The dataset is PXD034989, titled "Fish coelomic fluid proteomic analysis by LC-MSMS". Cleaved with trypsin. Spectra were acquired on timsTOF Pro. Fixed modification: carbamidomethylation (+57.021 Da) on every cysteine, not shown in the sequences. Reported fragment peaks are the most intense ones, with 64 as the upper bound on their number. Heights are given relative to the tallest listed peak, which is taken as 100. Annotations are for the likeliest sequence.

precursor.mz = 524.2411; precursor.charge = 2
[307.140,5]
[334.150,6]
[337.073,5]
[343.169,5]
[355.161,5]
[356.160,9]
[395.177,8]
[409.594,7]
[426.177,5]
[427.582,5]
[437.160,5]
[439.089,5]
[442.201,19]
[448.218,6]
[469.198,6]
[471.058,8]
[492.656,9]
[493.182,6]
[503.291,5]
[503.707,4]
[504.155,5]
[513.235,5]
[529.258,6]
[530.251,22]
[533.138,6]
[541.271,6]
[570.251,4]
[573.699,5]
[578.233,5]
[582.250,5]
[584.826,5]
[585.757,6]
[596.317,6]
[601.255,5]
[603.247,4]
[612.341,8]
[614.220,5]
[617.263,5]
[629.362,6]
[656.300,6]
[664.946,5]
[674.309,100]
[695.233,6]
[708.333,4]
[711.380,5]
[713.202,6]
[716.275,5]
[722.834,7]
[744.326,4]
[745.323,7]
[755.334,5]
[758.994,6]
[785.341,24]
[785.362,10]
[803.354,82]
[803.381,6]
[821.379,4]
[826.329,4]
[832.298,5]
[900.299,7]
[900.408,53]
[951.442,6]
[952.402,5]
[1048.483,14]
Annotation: 530.251 is y4 | 674.309 is y6 | 803.354 is y7 | 900.408 is y8 | 744.326 is b7 | 513.235 is y4-NH3 | 656.300 is y6-H2O | 785.341 is y7-H2O | 442.201 is y8-NH3++ | 356.160 is b3-H2O
Best candidate: FPEGSPEER 99%
Elemental formula: C45H66N12O17 | Bonds covered: 5 of 8 | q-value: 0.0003